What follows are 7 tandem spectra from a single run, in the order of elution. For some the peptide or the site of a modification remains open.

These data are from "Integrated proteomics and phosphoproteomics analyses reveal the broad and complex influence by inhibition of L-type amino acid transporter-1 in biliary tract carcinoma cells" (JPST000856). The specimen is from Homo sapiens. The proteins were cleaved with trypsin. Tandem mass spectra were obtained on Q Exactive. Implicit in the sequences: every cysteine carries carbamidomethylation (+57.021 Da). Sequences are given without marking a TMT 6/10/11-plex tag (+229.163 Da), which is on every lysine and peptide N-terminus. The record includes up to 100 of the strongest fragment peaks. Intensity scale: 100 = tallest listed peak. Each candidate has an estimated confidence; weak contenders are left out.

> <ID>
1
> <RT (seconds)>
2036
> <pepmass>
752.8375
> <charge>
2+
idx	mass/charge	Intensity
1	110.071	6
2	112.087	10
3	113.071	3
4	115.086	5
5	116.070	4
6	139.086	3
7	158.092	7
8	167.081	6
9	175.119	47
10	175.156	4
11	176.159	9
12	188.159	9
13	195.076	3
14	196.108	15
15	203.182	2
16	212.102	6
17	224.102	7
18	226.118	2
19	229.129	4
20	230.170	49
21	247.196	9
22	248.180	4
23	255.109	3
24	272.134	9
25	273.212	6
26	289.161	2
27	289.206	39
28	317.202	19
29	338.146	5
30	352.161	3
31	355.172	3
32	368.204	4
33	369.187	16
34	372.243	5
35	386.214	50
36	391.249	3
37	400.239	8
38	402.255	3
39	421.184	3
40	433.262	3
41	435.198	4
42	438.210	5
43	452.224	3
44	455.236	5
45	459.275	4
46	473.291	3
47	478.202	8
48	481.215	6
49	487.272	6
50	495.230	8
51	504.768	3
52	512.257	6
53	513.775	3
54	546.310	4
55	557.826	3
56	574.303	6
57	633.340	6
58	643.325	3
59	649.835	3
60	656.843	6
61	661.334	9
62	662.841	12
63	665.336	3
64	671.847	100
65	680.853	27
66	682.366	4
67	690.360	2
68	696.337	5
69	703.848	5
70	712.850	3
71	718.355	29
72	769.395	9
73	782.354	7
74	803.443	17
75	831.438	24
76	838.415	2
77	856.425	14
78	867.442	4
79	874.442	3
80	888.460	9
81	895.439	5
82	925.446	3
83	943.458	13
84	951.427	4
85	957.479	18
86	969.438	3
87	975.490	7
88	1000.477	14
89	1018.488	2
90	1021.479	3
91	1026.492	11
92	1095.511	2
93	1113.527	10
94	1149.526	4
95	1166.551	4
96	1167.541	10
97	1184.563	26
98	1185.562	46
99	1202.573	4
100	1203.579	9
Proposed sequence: SM(+15.99)SSSGLGS(+79.97)PNR - 99%
Share of listed intensity explained: 43%
Source protein: CCR4-NOT transcription complex subunit 2 (CNOT2, Q9NZN8)
Order not fixed by the main ion series: M2-G6, G8-S9
Ions assigned: Imm-R-NH3 (112.087), y1-NH3 (158.092), y1 (175.119), whole tag (230.170), y2-NH3 (272.134), y2 (289.161), a1 (289.206), b1 (317.202), y3-H2O (368.204), y3-NH3 (369.187), y3 (386.214), b2-CH4SO (400.239), y4-H3PO4 (455.236), b3-CH4SO (487.272), y5-H3PO4 (512.257), b4-CH4SO (574.303), b5-CH4SO (661.334), y7-H3PO4 (682.366), prec-H3PO4++ (703.848), b6-CH4SO (718.355), y8-H3PO4 (769.395), b6 (782.354), b7-CH4SO (831.438), y9-H3PO4 (856.425), a7 (867.442), b8-CH4SO (888.460), b7 (895.439), y10-H3PO4 (943.458), b9-H3PO4 (1021.479)

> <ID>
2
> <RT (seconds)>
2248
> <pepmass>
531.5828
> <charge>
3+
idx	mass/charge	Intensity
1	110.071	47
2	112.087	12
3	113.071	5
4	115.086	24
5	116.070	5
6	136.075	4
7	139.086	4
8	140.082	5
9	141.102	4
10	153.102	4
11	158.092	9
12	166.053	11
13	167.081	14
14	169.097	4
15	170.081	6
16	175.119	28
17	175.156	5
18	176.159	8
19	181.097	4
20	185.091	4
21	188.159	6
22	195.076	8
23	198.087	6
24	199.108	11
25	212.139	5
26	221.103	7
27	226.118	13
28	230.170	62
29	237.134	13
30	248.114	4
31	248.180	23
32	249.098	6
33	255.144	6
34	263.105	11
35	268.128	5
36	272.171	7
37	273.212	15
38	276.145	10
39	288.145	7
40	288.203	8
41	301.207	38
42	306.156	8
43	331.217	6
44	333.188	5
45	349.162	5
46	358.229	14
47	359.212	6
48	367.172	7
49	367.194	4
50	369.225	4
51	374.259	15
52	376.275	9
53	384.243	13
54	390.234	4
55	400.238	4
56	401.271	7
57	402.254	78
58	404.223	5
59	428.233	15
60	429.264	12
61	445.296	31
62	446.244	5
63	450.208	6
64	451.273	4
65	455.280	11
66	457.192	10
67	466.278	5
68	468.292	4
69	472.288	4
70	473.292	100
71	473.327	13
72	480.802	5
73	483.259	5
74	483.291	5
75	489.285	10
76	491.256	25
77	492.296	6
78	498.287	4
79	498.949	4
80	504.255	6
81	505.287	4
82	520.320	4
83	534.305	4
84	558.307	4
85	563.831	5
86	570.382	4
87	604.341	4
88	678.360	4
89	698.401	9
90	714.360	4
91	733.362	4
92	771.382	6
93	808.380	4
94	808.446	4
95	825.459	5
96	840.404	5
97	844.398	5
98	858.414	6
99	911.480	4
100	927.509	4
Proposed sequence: ATAPQTQHVS(+79.97)PM(+15.99) - 98%
Share of listed intensity explained: 45%
Source protein: Elongation factor 1-delta (EEF1D, P29692)
Order not fixed by the main ion series: P4-Q5, T6-Q7, H8-S10
Ions assigned: Imm-H (110.071), y1 (166.053), y2-CH4SO (199.108), whole tag (230.170), y2 (263.105), a1 (273.212), b1 (301.207), TQH-H2O internal (349.162), TQH internal (367.172), a2 (374.259), b2-H2O (384.243), b2 (402.254), a3 (445.296), b3-H2O (455.280), b3 (473.292), b5 (698.401), b7 (927.509)

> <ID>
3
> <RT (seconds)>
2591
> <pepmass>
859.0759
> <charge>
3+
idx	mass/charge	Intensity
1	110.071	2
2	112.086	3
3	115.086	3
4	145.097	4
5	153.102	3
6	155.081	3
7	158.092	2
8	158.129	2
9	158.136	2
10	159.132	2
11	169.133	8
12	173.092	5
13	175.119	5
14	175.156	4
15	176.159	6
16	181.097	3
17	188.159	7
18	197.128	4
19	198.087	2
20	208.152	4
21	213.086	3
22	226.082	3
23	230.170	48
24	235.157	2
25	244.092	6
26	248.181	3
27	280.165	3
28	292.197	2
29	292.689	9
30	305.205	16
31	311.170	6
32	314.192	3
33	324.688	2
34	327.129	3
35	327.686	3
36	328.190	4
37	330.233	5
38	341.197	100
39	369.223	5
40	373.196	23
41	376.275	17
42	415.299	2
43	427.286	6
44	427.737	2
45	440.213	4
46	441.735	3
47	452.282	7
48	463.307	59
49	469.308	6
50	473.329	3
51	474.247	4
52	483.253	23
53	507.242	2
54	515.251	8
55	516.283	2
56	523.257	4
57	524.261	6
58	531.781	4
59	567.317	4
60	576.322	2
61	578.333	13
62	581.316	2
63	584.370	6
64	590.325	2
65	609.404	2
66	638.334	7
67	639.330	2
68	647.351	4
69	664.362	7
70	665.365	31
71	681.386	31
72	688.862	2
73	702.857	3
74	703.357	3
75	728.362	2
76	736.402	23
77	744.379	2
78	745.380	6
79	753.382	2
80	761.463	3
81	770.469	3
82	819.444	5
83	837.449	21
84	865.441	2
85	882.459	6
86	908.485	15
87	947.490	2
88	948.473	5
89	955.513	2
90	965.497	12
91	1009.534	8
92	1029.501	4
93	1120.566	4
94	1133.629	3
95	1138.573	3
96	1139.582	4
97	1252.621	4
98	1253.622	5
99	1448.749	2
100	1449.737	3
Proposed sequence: M(+15.99)RPN(+0.98)S(+79.97)NTPVNETATASDSK - 90%
Share of listed intensity explained: 48%
Source protein: Zinc finger protein 609 (ZNF609, O15014)
Order not fixed by the main ion series: M1-N4, S5-T7, P8-V9
Ions assigned: Imm-R-NH3 (112.086), whole tag (230.170), PVN internal (311.170), b4++ (373.196), y1 (376.275), PVNE internal (440.213), y2 (463.307), b2-CH4SO (469.308), b7-H3PO4++ (515.251), b2-NH3 (516.283), y3 (578.333), y4-H2O (647.351), y4 (665.365), b4-CH4SO (681.386), b4-NH3 (728.362), y5 (736.402), b4 (745.380), y6-H2O (819.444), y6 (837.449), y7 (908.485), y8 (1009.534), b7-H3PO4 (1029.501), y9-H2O (1120.566), y9 (1138.573), y9 iso1 (1139.582), y10 (1252.621), y10 iso1 (1253.622), y12 (1448.749)

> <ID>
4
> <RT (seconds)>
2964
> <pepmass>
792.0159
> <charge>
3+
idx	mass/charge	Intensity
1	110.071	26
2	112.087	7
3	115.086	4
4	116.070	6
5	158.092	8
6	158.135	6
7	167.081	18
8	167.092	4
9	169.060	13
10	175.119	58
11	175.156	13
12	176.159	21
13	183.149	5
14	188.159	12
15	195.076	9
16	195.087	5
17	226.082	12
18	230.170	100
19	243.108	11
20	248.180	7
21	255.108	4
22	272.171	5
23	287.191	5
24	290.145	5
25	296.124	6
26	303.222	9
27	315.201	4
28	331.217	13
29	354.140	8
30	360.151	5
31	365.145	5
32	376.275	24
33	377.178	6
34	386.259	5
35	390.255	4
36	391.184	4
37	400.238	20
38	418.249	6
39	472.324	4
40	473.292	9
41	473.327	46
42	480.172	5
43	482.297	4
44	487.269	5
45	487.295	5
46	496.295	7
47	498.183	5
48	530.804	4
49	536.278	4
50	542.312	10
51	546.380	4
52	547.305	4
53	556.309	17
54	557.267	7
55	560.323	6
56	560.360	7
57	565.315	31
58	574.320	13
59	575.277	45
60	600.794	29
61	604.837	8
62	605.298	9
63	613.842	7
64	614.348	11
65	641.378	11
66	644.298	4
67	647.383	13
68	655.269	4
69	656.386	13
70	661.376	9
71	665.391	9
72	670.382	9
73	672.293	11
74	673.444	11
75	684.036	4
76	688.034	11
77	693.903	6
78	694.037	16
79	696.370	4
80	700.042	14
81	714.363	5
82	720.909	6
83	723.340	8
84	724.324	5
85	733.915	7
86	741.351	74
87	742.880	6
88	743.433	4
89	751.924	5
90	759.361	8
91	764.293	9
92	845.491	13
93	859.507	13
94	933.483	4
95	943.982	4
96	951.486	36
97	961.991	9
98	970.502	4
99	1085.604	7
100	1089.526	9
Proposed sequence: TSS(+79.97)KESS(+79.97)PIPS(+79.97)PTSDR - 65% / TSSKES(+79.97)S(+79.97)PIPS(+79.97)PTSDR - 20% / TS(+79.97)SKESS(+79.97)PIPS(+79.97)PTSDR - 10%
Source protein: Spectrin beta chain, non-erythrocytic 1 (SPTBN1, Q01082)
Ions assigned, assuming the first: Imm-R-NH3 (112.087), y1-NH3 (158.092), y1 (175.119), whole tag (230.170), y2 (290.145), a1 (303.222), b1 (331.217), y3-NH3 (360.151), y3 (377.178), a2 (390.255), b2-H2O (400.238), b2 (418.249), b3-H3PO4 (487.269), b6-H3PO4++ (530.804), b5++ (536.278), y5-H2O (557.267), y5 (575.277), y6-H3PO4 (644.298), y7-H3PO4 (741.351), prec-H3PO4+++ (759.361), y9-H3PO4 (951.486)

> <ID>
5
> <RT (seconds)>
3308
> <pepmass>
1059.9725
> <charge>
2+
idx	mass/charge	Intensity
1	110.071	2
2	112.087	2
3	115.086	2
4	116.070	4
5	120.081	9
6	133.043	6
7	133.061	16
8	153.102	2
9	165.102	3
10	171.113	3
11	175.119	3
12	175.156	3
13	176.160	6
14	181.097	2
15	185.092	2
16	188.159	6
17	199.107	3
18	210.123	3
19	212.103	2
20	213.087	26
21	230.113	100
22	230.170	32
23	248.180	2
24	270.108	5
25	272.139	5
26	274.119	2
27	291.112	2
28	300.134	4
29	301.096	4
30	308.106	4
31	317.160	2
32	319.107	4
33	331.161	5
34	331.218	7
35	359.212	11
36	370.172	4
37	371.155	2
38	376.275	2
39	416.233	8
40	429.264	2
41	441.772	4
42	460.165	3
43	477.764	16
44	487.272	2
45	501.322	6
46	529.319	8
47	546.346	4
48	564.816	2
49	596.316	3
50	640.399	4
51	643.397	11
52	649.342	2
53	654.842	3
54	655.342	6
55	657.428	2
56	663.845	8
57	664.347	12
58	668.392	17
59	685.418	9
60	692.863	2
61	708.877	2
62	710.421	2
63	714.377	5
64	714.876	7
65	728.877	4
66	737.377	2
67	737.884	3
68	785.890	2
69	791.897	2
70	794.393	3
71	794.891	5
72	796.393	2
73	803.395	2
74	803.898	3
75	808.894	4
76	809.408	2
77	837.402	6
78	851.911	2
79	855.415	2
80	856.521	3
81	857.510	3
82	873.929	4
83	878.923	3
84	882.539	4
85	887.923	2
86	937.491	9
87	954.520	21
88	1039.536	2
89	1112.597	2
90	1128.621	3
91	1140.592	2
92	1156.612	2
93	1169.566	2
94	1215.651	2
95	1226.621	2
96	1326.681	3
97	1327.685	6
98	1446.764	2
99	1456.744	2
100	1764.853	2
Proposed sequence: EGLRPGDTTST(+79.97)FCGTPN - 60% / EGLRPGDTTS(+79.97)TFCGTPN - 35%
Source protein: Protein kinase C iota type (PRKCI, P41743)
Ions assigned, assuming the first: Imm-R-NH3 (112.087), Imm-F (120.081), Imm-C(cam) (133.043), y1 (133.061), GL internal (171.113), TP-H2O internal (181.097), TP internal (199.107), y2-H2O (212.103), y2-NH3 (213.087), y2 (230.113), whole tag (230.170), PGD internal (270.108), CGT-H2O internal (301.096), FC internal (308.106), CGT internal (319.107), y3 (331.161), a1 (331.218), b1 (359.212), y4-H2O (370.172), y4-NH3 (371.155), b2 (416.233), a3 (501.322), b3 (529.319), a4 (657.428), b11-H3PO4++ (663.845), b11-H3PO4++ iso1 (664.347), b4-NH3 (668.392), b4 (685.418), b12-H3PO4++ (737.377), b12-H3PO4++ iso1 (737.884), b7-NH3 (937.491), b7 (954.520), a9 (1128.621), b9 (1156.612), b10-NH3 (1226.621), b11-H3PO4 (1326.681)

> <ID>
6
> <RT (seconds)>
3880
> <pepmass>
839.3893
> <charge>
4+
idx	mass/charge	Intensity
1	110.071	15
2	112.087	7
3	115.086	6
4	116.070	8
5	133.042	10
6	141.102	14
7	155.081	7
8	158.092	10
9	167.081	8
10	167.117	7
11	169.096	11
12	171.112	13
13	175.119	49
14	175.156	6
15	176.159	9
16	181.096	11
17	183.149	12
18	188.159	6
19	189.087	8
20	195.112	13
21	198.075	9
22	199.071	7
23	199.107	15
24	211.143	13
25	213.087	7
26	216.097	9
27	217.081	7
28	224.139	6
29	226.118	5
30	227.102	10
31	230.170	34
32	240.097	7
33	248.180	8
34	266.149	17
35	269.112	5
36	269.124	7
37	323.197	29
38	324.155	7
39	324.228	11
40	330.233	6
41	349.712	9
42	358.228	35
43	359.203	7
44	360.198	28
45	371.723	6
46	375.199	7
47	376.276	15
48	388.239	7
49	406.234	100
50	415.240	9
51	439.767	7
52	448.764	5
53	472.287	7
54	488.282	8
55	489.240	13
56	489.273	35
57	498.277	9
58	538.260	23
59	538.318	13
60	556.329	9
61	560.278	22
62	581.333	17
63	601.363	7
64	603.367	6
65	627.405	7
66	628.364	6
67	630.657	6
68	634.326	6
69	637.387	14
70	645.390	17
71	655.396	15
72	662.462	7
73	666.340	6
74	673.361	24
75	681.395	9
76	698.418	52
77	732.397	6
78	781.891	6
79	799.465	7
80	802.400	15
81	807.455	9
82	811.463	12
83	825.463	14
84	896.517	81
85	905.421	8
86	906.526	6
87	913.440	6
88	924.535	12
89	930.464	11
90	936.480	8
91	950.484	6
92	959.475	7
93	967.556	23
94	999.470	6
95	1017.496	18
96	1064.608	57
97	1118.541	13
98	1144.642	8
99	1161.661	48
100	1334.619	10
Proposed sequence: SATRPS(+79.97)PS(+79.97)PERSS(+79.97)TGPEPPAPTPLLAER - 30% / SATRPS(+79.97)PS(+79.97)PERS(+79.97)STGPEPPAPTPLLAER - 30% / SATRPS(+79.97)PS(+79.97)PERSST(+79.97)GPEPPAPTPLLAER - 20% / SATRPS(+79.97)PSPERSS(+79.97)T(+79.97)GPEPPAPTPLLAER - 5%
Source protein: Serine/arginine repetitive matrix protein 2 (SRRM2, Q9UQ35)
Ions assigned, assuming the first: Imm-R-NH3 (112.087), PA-CO internal (141.102), GP internal (155.081), y1-NH3 (158.092), PP-CO internal (167.117), PA internal (169.096), PT-CO internal (171.112), y1 (175.119), PT-H2O internal (181.096), PL-CO internal (183.149), PP internal (195.112), PT internal (199.107), PL internal (211.143), PE internal (227.102), whole tag (230.170), PPA internal (266.149), b4++ (323.197), PEP internal (324.155), PLL internal (324.228), y6++ (349.712), b5++ (371.723), y3 (375.199), b2 (388.239), b6-H3PO4++ (406.234), y8++ (448.764), y4 (488.282), b8-H3PO4++ (538.260), y11++ (581.333), y5 (601.363), b4-NH3 (628.364), b4 (645.390), y6-NH3 (681.395), y6 (698.418), y7 (799.465), b6-H3PO4 (811.463), y8 (896.517), y9 (967.556), y10 (1064.608), y11-NH3 (1144.642), y11 (1161.661)

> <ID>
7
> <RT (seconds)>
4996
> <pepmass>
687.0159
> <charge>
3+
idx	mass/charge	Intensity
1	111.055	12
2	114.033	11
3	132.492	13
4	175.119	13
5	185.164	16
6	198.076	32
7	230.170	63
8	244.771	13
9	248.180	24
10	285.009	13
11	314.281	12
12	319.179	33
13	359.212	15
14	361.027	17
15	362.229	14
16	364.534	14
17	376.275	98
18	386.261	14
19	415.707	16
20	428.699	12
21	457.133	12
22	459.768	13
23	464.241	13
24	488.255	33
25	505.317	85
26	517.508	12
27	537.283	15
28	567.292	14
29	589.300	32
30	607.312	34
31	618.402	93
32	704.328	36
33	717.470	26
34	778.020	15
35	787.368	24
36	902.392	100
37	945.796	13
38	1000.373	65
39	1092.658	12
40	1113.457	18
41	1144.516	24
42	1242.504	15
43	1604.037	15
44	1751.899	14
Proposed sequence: EETDT(+79.97)DLEVVLEK picked at isotope +1 - 99%
Share of listed intensity explained: 61%
Source protein: Lysine-rich nucleolar protein 1 (KNOP1, Q1ED39)
Order not fixed by the main ion series: T5-D6
Ions assigned: whole tag (230.170), b1 (359.212), y1 (376.275), b2 (488.255), y2 (505.317), b3 (589.300), y3 (618.402), b4 (704.328), y4 (717.470), b5-H3PO4 (787.368), b6-H3PO4 (902.392), b6 (1000.373), b7 (1113.457), b8-H3PO4 (1144.516), b8 (1242.504)